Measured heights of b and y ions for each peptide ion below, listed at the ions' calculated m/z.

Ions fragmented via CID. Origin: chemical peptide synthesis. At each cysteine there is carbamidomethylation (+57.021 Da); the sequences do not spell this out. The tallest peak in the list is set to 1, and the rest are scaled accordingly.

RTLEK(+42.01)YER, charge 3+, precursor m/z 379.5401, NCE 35
129.582/0.04 (b2 2+)
175.119/0.08 (y1)
234.116/0.11 (y3 2+)
250.645/0.10 (b4 2+)
258.156/0.04 (b2)
304.162/0.30 (y2)
319.169/0.36 (y4 2+)
335.698/1.00 (b5 2+)
371.240/0.30 (b3)
417.229/0.10 (b6 2+)
440.232/0.03 (y6 2+)
467.225/0.94 (y3)
481.751/0.08 (b7 2+)
490.756/0.02 (y7 2+)
500.283/0.19 (b4)
637.330/0.12 (y4)
670.388/0.15 (b5)

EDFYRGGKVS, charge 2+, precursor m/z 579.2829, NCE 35
205.118/0.05 (y2)
245.077/0.03 (b2)
333.213/0.01 (y3)
383.714/0.02 (y7 2+)
390.235/0.04 (y4)
392.145/0.02 (b3)
413.180/0.01 (b7 2+)
447.256/0.03 (y5)
457.248/0.33 (y8 2+)
477.227/0.08 (b8 2+)
514.762/0.09 (y9 2+)
526.762/1.00 (b9 2+)
555.209/0.04 (b4)
603.357/0.04 (y6)
711.310/0.04 (b5)
766.421/0.05 (y7)
768.331/0.02 (b6)
825.353/0.03 (b7)
913.489/0.03 (y8)
953.448/0.13 (b8)
1028.516/0.02 (y9)

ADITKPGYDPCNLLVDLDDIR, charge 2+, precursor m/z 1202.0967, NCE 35
401.203/0.04 (b4)
403.230/0.02 (y3)
529.298/0.02 (b5)
631.341/0.11 (y5)
746.368/0.07 (y6)
779.882/0.01 (b14 2+)
845.436/0.06 (y7)
846.436/0.02 (b8)
886.930/0.01 (b16 2+)
937.951/0.08 (y16 2+)
943.472/0.03 (b17 2+)
958.520/0.05 (y8)
961.463/0.46 (b9)
1000.985/0.01 (b18 2+)
1001.999/0.07 (y17 2+)
1052.523/0.07 (y18 2+)
1058.515/0.02 (b10)
1071.604/0.03 (y9)
1109.065/0.27 (y19 2+)
1166.578/0.01 (y20 2+)
1185.647/0.02 (y10)
1442.731/1.00 (y12)
1445.673/0.03 (b13)
1557.758/0.08 (y13)
1558.757/0.03 (b14)
1657.825/0.06 (b15)
1720.821/0.02 (y14)
1772.852/0.15 (b16)
1777.843/0.04 (y15)
1874.895/0.65 (y16)
1885.936/0.01 (b17)

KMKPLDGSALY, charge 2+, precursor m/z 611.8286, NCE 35
182.081/0.04 (y1)
260.143/0.13 (b2)
295.165/0.13 (y2)
388.238/0.22 (b3)
429.231/0.01 (b8 2+)
453.234/0.01 (y4)
464.750/0.21 (b9 2+)
485.290/0.05 (b4)
510.256/0.06 (y5)
521.292/1.00 (b10 2+)
547.781/0.01 (y10 2+)
598.375/0.11 (b5)
625.283/0.01 (y6)
713.401/0.39 (b6)
770.423/0.03 (b7)
835.420/0.37 (y8)
857.455/0.07 (b8)
928.492/0.32 (b9)
963.515/0.09 (y9)
1041.576/0.17 (b10)
1094.555/0.15 (y10)

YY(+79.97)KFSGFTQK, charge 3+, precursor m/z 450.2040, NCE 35
147.113/0.09 (y1)
188.613/0.01 (y3 2+)
262.147/0.08 (y4 2+)
275.171/0.02 (y2)
290.658/0.01 (y5 2+)
334.174/0.03 (y6 2+)
341.635/0.07 (b4 2+)
376.219/0.43 (y3)
385.151/0.15 (b5 2+)
407.100/0.13 (b2)
407.708/0.05 (y7 2+)
413.662/0.06 (b6 2+)
471.756/0.15 (y8 2+)
487.196/0.06 (b7 2+)
523.287/0.21 (y4)
535.195/0.09 (b3)
537.720/0.09 (b8 2+)
580.309/0.55 (y5)
593.271/1.00 (y9 2+)
601.750/0.17 (b9 2+)
667.341/0.13 (y6)
682.264/0.06 (b4)
769.296/0.04 (b5)
814.409/0.03 (y7)
826.317/0.03 (b6)
973.386/0.03 (b7)
1074.433/0.01 (b8)

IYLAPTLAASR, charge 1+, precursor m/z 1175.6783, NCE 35
333.188/0.03 (y3)
390.239/0.19 (b3)
404.225/0.19 (y4)
461.276/0.29 (b4)
517.309/0.34 (y5)
558.329/0.17 (b5)
618.357/0.08 (y6)
659.376/0.43 (b6)
715.410/1.00 (y7)
772.460/0.40 (b7)
786.447/0.78 (y8)
843.497/0.35 (b8)
899.531/0.66 (y9)
914.535/0.18 (b9)
1001.567/0.12 (b10)
1062.594/0.27 (y10)

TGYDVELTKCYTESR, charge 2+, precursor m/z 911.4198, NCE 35
391.194/0.08 (y3)
437.167/0.20 (b4)
492.241/0.08 (y4)
504.256/0.04 (b9 2+)
536.235/0.16 (b5)
579.285/0.12 (y9 2+)
643.806/0.12 (y10 2+)
655.305/0.20 (y5)
665.278/0.16 (b6)
693.340/0.60 (y11 2+)
750.854/0.24 (y12 2+)
778.362/0.20 (b7)
815.335/1.00 (y6)
824.364/0.12 (b14 2+)
832.385/0.24 (y13 2+)
860.896/0.24 (y14 2+)
879.409/0.68 (b8)
943.430/0.60 (y7)
1007.504/0.04 (b9)
1044.478/0.88 (y8)
1157.562/0.56 (y9)
1167.535/0.08 (b10)
1286.604/0.76 (y10)
1330.598/0.04 (b11)
1385.673/0.12 (y11)
1500.700/0.04 (y12)
1560.689/0.08 (b13)
1647.721/0.08 (b14)

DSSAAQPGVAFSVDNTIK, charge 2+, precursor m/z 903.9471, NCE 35
361.245/0.02 (y3)
432.173/0.05 (b5)
475.287/0.02 (y4)
560.231/0.14 (b6)
590.314/0.07 (y5)
624.335/0.03 (y12 2+)
657.284/0.01 (b7)
688.364/0.04 (y13 2+)
689.383/0.02 (y6)
714.305/0.01 (b8)
759.402/0.02 (y15 2+)
776.415/0.07 (y7)
802.918/0.04 (y16 2+)
813.374/0.11 (b9)
846.434/0.02 (y17 2+)
884.411/0.05 (b10)
923.483/0.11 (y8)
994.520/0.37 (y9)
1031.479/0.04 (b11)
1093.589/0.02 (y10)
1150.610/0.02 (y11)
1217.580/0.02 (b13)
1247.663/1.00 (y12)
1332.607/0.02 (b14)
1375.722/0.09 (y13)
1446.759/0.03 (y14)
1660.781/0.02 (b17)

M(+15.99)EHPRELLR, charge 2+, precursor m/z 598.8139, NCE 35
175.119/0.04 (y1)
392.245/0.03 (y6 2+)
401.287/0.15 (y3)
414.144/0.06 (b3)
455.216/0.03 (b7 2+)
460.775/1.00 (y7 2+)
511.758/0.06 (b8 2+)
525.296/0.02 (y8 2+)
530.330/0.05 (y4)
667.298/0.02 (b5)
783.484/0.06 (y6)
796.341/0.09 (b6)
909.425/0.01 (b7)
1022.509/0.15 (b8)

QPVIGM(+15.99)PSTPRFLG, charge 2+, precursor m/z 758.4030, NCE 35
438.271/0.03 (b4)
492.293/0.01 (y4)
511.260/0.03 (y9 2+)
539.771/0.01 (y10 2+)
589.346/0.49 (y5)
590.811/0.12 (b11 2+)
596.313/0.09 (y11 2+)
642.328/0.05 (b6)
645.847/0.05 (y12 2+)
690.393/0.08 (y6)
694.374/0.04 (y13 2+)
720.887/0.06 (b13 2+)
777.425/0.03 (y7)
874.478/1.00 (y8)
927.460/0.03 (b9)
1021.514/0.05 (y9)
1078.535/0.23 (y10)
1191.619/0.04 (y11)
1290.688/0.03 (y12)

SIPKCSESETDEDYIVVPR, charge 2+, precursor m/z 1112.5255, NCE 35
371.240/0.04 (y3)
470.309/0.03 (y4)
583.393/0.02 (y5)
586.302/0.01 (b5)
746.456/0.10 (y6)
802.376/0.01 (b7)
819.878/0.01 (y14 2+)
861.483/0.03 (y7)
990.525/0.07 (y8)
1012.467/1.00 (y17 2+)
1206.600/0.05 (y10)
1234.526/0.03 (b11)
1335.643/0.02 (y11)
1422.675/0.06 (y12)
1478.595/0.04 (b13)
1551.717/0.02 (y13)
1638.749/0.04 (y14)
1754.743/0.02 (b15)
1798.780/0.05 (y15)
1853.811/0.03 (b16)
1952.879/0.03 (b17)

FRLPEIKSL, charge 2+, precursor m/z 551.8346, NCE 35
219.134/0.14 (y2)
304.177/0.05 (b2)
347.229/0.13 (y3)
378.724/0.02 (b6 2+)
417.261/0.06 (b3)
442.771/0.20 (b7 2+)
460.313/0.25 (y4)
478.300/0.01 (y8 2+)
486.287/0.89 (b8 2+)
643.356/0.57 (b5)
686.408/0.03 (y6)
756.440/1.00 (b6)
799.492/0.04 (y7)
884.535/0.52 (b7)